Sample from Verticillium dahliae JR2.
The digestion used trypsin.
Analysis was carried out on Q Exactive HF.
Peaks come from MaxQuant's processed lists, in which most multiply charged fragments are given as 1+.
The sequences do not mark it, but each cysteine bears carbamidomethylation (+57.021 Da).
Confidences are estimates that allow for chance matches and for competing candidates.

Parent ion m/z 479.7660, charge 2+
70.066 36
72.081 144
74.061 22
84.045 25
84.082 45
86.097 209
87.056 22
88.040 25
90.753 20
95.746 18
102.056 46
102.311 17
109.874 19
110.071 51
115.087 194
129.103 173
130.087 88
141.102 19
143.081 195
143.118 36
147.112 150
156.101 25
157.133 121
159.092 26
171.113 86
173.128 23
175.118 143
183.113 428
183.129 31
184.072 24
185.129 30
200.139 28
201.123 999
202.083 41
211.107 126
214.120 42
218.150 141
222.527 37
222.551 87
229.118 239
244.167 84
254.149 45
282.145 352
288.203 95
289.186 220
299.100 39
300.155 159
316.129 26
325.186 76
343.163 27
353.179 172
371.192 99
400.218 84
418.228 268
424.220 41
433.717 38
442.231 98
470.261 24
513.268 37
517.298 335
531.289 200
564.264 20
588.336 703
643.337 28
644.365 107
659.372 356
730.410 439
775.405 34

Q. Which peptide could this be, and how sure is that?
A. EVAAAVEAAK
Est. probability: 99%

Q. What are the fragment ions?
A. 72.08 Imm-V, 84.05 Imm-E-H2O, 84.08 Imm-K-NH3, 102.06 a1, 115.09 AA-CO internal, 129.10 y1-H2O, 130.09 y1-NH3, 143.08 AA internal, 143.12 VA-CO internal, 147.11 y1, 171.11 VA internal, 200.14 y2-H2O, 201.12 a2, 211.11 b2-H2O, 214.12 AAA internal, 218.15 y2, 229.12 b2, 282.15 b3-H2O, 289.19 y3, 300.16 b3, 353.18 b4-H2O, 371.19 b4, 400.22 y4-H2O, 418.23 y4, 424.22 b5-H2O, 442.23 b5, 517.30 y5, 588.34 y6, 659.37 y7, 730.41 y8

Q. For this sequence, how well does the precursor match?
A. Using the theoretical m/z of 479.7638, one obtains an error of +4.5 ppm.

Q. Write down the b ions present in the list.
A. b2, b3, b4 and b5.

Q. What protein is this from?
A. YAG7-like dimerisation domain-containing protein (BJF96_g353, A0AA45AQV2), residues 165 to 174 (other genes whose proteins hold it: 1).